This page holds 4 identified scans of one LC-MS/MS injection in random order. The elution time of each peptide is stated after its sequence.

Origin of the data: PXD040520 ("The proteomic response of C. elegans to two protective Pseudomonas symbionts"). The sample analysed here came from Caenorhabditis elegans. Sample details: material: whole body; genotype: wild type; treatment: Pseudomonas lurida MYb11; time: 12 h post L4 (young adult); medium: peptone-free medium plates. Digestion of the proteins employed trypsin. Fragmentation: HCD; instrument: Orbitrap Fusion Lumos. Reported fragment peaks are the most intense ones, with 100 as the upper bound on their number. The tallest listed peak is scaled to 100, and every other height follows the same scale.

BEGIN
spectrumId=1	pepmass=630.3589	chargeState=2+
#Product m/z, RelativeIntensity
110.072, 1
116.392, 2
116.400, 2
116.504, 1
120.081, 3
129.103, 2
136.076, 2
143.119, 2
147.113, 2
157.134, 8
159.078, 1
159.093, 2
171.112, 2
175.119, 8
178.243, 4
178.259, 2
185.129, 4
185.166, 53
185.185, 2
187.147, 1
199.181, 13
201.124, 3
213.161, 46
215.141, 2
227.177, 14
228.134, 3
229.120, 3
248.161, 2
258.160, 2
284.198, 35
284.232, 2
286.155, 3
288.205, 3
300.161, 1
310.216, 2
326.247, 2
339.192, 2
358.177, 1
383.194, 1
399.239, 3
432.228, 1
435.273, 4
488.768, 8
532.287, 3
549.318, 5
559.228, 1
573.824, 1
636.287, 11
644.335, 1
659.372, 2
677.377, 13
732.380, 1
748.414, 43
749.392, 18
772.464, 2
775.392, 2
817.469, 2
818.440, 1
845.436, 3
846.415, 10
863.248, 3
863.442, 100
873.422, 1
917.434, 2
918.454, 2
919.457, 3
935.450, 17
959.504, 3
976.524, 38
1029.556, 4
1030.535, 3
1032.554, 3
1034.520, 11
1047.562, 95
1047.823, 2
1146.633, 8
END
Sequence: IVALN[Deamidated]AQNFLR
Certainty: high
Peaks accounted for: {"120.081": "F immonium", "143.119": "internal VA-28", "157.134": "internal AL-28", "171.112": "internal VA", "175.119": "y_1", "185.129": "internal AL", "185.166": "a_2", "201.124": "internal LN[Deamidated]-28", "213.161": "b_2", "229.120": "internal LN[Deamidated]", "284.198": "b_3", "288.205": "y_2", "339.192": "y_5^2", "432.228": "y_7^2", "435.273": "y_3", "488.768": "y_8^2", "532.287": "y_4-17", "549.318": "y_4", "573.824": "y_10^2", "677.377": "y_5", "748.414": "y_6", "846.415": "y_7-17", "863.442": "y_7", "959.504": "y_8-17", "976.524": "y_8", "1030.535": "y_9-17", "1047.562": "y_9", "1146.633": "y_10"}
Eluted at 126.3 min

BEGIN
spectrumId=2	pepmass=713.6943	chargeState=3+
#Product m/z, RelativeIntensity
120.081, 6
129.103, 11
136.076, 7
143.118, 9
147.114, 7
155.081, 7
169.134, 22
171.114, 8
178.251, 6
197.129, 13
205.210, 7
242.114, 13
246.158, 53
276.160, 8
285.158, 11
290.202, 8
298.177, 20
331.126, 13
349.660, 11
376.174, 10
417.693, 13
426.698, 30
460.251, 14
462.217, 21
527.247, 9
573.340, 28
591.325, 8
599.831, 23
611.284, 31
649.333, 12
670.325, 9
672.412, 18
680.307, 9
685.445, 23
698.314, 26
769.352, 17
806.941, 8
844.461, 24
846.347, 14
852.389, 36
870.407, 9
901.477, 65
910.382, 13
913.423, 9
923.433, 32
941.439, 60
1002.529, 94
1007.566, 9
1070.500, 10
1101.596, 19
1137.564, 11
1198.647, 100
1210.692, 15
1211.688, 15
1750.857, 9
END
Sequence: HSSEGLSATAPVTGGDVLVDAR
Certainty: very high
Peaks accounted for: {"143.118": "internal GL-28", "169.134": "internal PV-28", "171.114": "internal GL", "197.129": "internal PV", "246.158": "y_2", "298.177": "internal PVT", "331.126": "internal TGGD", "349.660": "b_7^2", "376.174": "b_8-18^2", "426.698": "b_9-18^2", "460.251": "y_4", "462.217": "b_10-18^2", "527.247": "internal PVTGGD", "573.340": "y_5", "591.325": "y_12-17^2", "599.831": "y_12^2", "611.284": "b_6", "670.325": "a_7", "672.412": "y_6", "680.307": "b_7-18", "698.314": "b_7", "769.352": "b_8", "844.461": "y_8", "852.389": "b_9-18", "870.407": "b_9", "901.477": "y_9", "923.433": "b_10-18", "941.439": "b_10", "1002.529": "y_10", "1101.596": "y_11", "1137.564": "b_12", "1198.647": "y_12"}
Eluted at 100.9 min

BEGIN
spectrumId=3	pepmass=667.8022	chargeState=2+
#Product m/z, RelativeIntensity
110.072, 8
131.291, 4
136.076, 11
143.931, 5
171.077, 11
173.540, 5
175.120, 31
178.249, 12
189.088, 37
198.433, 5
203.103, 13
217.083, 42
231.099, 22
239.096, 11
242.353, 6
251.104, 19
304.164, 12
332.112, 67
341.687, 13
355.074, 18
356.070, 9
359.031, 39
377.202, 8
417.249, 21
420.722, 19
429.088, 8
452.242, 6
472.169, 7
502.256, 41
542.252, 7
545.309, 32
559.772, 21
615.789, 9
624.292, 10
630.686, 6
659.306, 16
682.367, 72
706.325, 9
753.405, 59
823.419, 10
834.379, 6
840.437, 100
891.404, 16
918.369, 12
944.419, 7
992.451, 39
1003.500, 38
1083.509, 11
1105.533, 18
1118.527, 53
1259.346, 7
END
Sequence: SEDYSAHQIER
Certainty: very high
Peaks accounted for: {"110.072": "H immonium", "136.076": "Y immonium", "175.120": "y_1", "189.088": "a_2", "217.083": "b_2", "251.104": "internal YS", "304.164": "y_2", "332.112": "b_3", "341.687": "y_5^2", "377.202": "y_6^2", "417.249": "y_3", "420.722": "y_7^2", "502.256": "y_8^2", "545.309": "y_4", "559.772": "y_9^2", "624.292": "y_10^2", "682.367": "y_5", "753.405": "y_6", "823.419": "y_7-17", "840.437": "y_7", "918.369": "b_8", "1003.500": "y_8", "1118.527": "y_9"}
Eluted at 69.8 min

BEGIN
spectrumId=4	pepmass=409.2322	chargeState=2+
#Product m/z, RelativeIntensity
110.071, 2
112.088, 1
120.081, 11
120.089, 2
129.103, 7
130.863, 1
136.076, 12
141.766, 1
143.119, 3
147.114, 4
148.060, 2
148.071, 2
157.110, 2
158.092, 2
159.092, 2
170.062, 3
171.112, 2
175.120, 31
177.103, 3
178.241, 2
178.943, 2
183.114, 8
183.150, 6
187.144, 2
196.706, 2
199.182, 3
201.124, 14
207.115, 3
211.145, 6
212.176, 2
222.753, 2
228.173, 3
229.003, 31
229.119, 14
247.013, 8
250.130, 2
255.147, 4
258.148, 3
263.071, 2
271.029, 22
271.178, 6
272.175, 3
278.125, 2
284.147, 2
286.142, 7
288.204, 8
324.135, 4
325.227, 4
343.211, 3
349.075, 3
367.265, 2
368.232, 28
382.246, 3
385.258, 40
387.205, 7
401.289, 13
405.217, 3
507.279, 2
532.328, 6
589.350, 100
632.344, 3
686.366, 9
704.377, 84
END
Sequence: IN[Deamidated]GFPLR
Certainty: very high
Peaks accounted for: {"112.088": "R-17 immonium", "120.081": "F immonium", "157.110": "y_1-18", "158.092": "y_1-17", "175.120": "y_1", "183.150": "internal PL-28", "201.124": "a_2", "211.145": "internal PL", "229.119": "b_2", "258.148": "a_3", "271.178": "y_2-17", "286.142": "b_3", "288.204": "y_2", "368.232": "y_3-17", "385.258": "y_3", "532.328": "y_4", "589.350": "y_5", "704.377": "y_6"}
Eluted at 97.4 min